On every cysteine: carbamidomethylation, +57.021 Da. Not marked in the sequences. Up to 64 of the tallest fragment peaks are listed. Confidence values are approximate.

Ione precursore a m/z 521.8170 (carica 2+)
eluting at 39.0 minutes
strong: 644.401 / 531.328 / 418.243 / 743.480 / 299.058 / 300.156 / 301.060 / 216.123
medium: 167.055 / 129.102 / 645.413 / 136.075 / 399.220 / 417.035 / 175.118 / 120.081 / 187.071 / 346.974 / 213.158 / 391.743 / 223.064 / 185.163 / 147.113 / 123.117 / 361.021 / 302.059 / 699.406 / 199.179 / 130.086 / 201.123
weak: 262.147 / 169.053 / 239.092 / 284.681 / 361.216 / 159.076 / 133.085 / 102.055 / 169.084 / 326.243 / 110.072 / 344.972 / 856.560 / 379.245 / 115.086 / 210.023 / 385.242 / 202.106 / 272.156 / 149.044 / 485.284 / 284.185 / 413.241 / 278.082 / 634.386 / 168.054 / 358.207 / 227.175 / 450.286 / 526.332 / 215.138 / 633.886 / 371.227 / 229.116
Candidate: ADIVLIGVSR, probability 0.99
Theoretical neutral mass: 1041.6182 Da; Mass error: +1.2 ppm; Explained intensity: 48%; Bonds covered: 8 of 9; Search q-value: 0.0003; Protein's organism: Bacillus subtilis; Order taken from the database: A1-D2
Peaks accounted for:
- 159.076: a2
- 175.118: y1
- 185.163: IV-CO internal
- 187.071: b2
- 199.179: LI-CO internal
- 201.123: DI-CO internal
- 213.158: IV internal
- 227.175: LI internal
- 229.116: DI internal
- 262.147: y2
- 272.156: a3
- 300.156: b3
- 326.243: IVL internal
- 361.216: y3
- 371.227: a4
- 399.220: b4
- 418.243: y4
- 531.328: y5
- 644.401: y6
- 743.480: y7
- 856.560: y8

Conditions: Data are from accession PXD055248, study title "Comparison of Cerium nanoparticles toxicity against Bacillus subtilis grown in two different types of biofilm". Derived from Bacillus subtilis. Protease: trypsin. Run on Q Exactive.